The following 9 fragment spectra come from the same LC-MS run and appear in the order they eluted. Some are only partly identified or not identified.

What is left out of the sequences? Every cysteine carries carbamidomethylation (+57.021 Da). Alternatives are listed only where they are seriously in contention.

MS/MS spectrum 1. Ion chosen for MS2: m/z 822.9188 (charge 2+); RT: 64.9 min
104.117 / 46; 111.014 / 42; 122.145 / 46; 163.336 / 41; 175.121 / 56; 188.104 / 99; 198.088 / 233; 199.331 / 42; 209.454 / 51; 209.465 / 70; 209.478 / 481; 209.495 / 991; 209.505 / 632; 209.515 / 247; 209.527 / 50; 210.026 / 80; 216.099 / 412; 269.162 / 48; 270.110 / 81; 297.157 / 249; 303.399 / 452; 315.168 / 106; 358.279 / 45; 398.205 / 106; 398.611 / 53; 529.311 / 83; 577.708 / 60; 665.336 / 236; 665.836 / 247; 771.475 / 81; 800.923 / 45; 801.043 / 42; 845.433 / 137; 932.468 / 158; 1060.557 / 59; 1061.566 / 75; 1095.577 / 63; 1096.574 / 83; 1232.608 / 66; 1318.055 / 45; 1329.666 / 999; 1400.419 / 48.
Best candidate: NTVPGDKSAMNPSGIR via the M+1 peak
Confidence: confident, 99%
Next best: none in contention
Ion assignments: y1 175.12, y5 529.31, y8 845.43, y9 932.47, y10 1060.56, y12 1232.61, y13 1329.67, y13++ 665.34, b2 216.10, b3 315.17, b2-H2O 198.09, b3-H2O 297.16, a2 188.10, PGD internal 270.11, PGDK internal 398.21, y13++ isotope 665.84, y10 isotope 1061.57

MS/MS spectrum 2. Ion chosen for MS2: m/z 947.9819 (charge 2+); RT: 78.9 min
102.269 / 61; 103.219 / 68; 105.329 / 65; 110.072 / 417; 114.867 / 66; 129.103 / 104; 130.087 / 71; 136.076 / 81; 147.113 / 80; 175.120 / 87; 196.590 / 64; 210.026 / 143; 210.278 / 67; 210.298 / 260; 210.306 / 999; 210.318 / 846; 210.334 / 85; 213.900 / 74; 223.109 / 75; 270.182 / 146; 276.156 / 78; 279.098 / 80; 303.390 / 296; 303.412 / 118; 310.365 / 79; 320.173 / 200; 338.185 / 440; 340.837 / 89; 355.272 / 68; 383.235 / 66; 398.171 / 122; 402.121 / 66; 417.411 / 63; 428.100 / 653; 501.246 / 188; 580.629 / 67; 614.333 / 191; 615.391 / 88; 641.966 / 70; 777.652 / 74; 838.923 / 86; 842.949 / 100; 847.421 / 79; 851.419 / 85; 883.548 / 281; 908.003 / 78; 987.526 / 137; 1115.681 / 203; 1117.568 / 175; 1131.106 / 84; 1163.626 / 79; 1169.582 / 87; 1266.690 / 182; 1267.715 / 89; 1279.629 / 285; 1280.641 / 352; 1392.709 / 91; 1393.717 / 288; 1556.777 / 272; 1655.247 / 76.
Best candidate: SLHYLYEENEKAQIR via the M+2 peak
Confidence: likely, 65%
Next best: SLHYLYEEN[Deamidated]EKAQIR via the M+1 peak [unlikely, 15%]
Ion assignments (first sequence): y1 175.12, y5 615.39, y8 987.53, y10 1279.63, y11 1392.71, b3 338.19, b4 501.25, b5 614.33, b3-H2O 320.17, b14-NH3++ 851.42, imm(H) 110.07, imm(Y) 136.08, y10 isotope 1280.64, y11 isotope 1393.72

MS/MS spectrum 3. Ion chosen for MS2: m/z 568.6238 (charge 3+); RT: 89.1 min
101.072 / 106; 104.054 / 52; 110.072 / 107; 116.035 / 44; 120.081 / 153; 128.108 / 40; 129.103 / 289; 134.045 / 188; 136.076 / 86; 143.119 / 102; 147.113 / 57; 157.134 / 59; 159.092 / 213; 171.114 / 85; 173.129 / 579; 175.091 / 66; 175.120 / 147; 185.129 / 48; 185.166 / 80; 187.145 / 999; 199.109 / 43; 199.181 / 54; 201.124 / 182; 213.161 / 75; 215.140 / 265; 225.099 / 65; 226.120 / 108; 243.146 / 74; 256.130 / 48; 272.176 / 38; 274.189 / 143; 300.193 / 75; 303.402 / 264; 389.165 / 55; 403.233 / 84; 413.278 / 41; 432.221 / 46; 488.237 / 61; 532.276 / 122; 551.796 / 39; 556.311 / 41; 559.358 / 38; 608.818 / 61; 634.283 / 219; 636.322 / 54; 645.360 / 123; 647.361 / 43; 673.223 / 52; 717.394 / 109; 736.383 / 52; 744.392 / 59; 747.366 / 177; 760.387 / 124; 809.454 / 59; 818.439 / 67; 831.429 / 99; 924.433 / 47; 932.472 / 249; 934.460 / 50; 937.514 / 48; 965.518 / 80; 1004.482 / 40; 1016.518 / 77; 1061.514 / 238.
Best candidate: SIVLLHACAHNPTGVD
Confidence: probable, 90%
Next best: none in contention
Ion assignments: y1 134.05, y5 488.24, b2 201.12, b3 300.19, b4 413.28, b10++ 551.80, b11++ 608.82, b14++ 736.38, y1-H2O 116.04, a2 173.13, imm(H) 110.07

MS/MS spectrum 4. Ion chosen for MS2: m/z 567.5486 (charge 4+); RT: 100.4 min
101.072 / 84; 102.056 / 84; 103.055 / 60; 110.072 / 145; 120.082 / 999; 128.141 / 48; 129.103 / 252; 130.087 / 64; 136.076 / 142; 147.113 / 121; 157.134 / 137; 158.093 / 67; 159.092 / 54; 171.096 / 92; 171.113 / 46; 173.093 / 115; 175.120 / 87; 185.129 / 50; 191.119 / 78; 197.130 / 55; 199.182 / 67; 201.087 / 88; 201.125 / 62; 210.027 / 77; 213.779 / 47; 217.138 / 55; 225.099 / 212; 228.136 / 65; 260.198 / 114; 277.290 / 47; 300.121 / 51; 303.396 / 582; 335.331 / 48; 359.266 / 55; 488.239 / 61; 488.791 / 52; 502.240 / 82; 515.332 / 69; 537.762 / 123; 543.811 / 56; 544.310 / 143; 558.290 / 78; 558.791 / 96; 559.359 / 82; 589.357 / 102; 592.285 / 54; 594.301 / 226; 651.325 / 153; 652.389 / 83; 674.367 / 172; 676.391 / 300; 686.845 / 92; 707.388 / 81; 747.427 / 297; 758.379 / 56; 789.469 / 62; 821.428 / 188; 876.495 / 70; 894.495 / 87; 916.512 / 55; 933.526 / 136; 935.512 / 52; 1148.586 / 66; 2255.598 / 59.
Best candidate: SHSNALHQQALNAFASTEVLK via the M+1 peak
Confidence: confident, 99%
Next best: none in contention
From protein: 3'(2'),5'-bisphosphate nucleotidase 1 (Dmel\CG7789, Q9VAG9)
Ion assignments: y1 147.11, y2 260.20, y3 359.27, y5 589.36, y6 676.39, y7 747.43, y8 894.50, b2 225.10, b9++ 502.24, b10++ 537.76, b11++ 594.30, b12++ 651.33, b13++ 686.85, y1-H2O 129.10, y1-NH3 130.09, y8-H2O 876.50, b6-H2O 592.29, AL-CO internal 157.13, AL internal 185.13, LN internal 228.14, imm(Q) 101.07, imm(E) 102.06, imm(H) 110.07, imm(F) 120.08

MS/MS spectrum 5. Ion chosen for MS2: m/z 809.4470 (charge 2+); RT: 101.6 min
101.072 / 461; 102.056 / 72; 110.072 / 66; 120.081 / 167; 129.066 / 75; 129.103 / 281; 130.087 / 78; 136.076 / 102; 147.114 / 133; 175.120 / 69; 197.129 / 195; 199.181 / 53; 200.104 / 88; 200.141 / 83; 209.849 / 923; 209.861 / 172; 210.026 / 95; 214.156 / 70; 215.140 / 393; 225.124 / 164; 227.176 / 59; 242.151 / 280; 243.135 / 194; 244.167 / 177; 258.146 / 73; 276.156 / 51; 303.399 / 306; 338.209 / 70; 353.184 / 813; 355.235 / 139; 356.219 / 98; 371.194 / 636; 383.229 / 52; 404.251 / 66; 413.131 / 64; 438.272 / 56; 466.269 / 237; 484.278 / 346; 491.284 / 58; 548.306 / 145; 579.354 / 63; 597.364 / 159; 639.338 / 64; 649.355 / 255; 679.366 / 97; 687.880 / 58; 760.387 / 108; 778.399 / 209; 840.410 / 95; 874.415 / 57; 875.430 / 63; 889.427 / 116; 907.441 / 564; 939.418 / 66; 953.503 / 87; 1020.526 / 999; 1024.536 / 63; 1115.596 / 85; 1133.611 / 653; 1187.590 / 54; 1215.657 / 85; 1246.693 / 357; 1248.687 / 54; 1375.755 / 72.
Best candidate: ELQLLLEETGSKEK via the M+1 peak
Confidence: confident, 99%
Next best: none in contention
Ion assignments: y1 147.11, y2 276.16, y3 404.25, y4 491.28, y5 548.31, y6 649.36, y7 778.40, y8 907.44, y9 1020.53, y10 1133.61, y11 1246.69, y12++ 687.88, b2 243.14, b3 371.19, b4 484.28, b5 597.36, y1-H2O 129.10, y1-NH3 130.09, y2-H2O 258.15, y7-H2O 760.39, y8-H2O 889.43, y10-H2O 1115.60, y12-NH3++ 679.37, b2-H2O 225.12, b3-H2O 353.18, b4-H2O 466.27, b5-H2O 579.35, a1 102.06, a2 215.14, LL-CO internal 199.18, LQ-CO internal 214.16, LL internal 227.18, LQ internal 242.15, LLE-H2O internal 338.21, LQL internal 355.24, LLE internal 356.22, imm(Q) 101.07

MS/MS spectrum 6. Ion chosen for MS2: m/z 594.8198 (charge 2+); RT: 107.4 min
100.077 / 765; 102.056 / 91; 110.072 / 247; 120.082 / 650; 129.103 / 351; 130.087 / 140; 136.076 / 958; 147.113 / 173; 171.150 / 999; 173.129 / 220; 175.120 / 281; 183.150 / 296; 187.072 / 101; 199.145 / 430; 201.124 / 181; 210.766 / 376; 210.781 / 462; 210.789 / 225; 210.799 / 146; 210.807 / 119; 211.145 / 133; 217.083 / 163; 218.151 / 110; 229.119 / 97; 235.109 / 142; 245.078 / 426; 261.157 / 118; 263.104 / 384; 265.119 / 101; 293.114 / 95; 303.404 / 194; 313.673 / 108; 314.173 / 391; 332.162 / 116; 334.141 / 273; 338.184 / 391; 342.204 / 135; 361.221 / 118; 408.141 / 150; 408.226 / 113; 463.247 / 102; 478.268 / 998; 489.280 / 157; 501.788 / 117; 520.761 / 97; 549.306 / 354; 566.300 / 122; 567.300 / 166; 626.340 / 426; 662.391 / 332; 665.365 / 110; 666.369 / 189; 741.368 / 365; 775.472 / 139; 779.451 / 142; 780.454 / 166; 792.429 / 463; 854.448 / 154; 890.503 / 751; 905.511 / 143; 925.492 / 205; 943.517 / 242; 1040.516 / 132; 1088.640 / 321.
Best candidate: ADPLGN[Deamidated]LVFNK
Confidence: probable, 85%
Next best: none in contention
Ion assignments: y1 147.11, y2 261.16, y3 408.23, y7 792.43, y8 905.51, y9++ 501.79, b2 187.07, y1-H2O 129.10, y1-NH3 130.09, imm(F) 120.08

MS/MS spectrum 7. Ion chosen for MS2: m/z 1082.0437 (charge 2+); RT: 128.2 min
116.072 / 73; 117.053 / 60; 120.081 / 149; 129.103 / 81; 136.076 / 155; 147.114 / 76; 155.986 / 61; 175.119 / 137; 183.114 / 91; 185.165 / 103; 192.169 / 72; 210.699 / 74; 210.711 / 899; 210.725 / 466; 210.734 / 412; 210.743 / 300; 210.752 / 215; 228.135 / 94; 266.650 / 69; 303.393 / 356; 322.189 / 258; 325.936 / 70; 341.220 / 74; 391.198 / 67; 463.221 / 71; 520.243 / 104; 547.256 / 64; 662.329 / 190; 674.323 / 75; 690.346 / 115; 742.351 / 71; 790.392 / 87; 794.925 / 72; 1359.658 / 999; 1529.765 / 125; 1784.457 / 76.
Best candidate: LNYELGIPTEELQPQDFR via the M+1 peak
Confidence: confident, 99%
Next best: none in contention
Ion assignments: y1 175.12, y2 322.19, y5 662.33, y6 790.39, y11 1359.66, y13 1529.77, b2 228.14, b3 391.20, b4 520.24, b6 690.35, YELG internal 463.22, imm(F) 120.08, imm(Y) 136.08

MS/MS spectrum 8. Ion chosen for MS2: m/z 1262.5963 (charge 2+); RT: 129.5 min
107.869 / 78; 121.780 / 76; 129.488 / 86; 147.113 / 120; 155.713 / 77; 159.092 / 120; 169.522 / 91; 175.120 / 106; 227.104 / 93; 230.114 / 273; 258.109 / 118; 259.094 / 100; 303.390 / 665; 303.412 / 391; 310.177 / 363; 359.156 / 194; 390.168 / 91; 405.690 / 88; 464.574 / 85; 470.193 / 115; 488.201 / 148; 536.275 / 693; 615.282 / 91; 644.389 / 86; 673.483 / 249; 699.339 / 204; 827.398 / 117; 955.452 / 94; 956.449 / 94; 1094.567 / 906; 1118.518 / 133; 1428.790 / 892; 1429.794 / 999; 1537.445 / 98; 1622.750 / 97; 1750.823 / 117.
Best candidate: TQEEWVQEFNLYQQYPEYK via the M+2 peak
Confidence: likely, 65%
Next best: TQEEWVQEFN[Deamidated]LYQQYPEYK via the M+1 peak [unlikely, 30%]
From protein: RE54691p (Dmel\CG3803, Q9W1F5)
Ion assignments (first sequence): y1 147.11, y2 310.18, y4 536.28, y5 699.34, y6 827.40, y7 955.45, y8 1118.52, b2 230.11, b3 359.16, b4 488.20, b4-H2O 470.19, YPE internal 390.17, imm(W) 159.09, y7 isotope 956.45

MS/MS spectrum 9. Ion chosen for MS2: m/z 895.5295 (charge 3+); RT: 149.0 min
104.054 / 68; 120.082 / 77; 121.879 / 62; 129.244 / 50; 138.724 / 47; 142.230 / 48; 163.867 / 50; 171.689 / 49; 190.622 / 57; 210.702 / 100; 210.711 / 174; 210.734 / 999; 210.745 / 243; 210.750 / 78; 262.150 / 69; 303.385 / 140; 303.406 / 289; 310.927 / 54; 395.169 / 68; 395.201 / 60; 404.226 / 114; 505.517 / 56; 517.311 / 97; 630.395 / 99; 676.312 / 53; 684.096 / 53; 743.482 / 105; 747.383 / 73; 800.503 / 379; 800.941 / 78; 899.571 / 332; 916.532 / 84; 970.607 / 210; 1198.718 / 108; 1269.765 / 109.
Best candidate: IPLGHTPTVLNTAVADLAVGLLIAASR via the M+1 peak
Confidence: probable, 90%
Next best: none in contention
Ion assignments: y2 262.15, y4 404.23, y5 517.31, y6 630.40, y7 743.48, y8 800.50, y9 899.57, y10 970.61, y12 1198.72, y13 1269.77, b9 916.53, b16++ 800.94

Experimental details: Organism(s): Drosophila melanogaster. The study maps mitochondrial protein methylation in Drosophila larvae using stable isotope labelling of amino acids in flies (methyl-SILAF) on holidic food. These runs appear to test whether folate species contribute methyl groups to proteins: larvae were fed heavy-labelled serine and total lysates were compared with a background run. Digest: trypsin. Fragmented using HCD.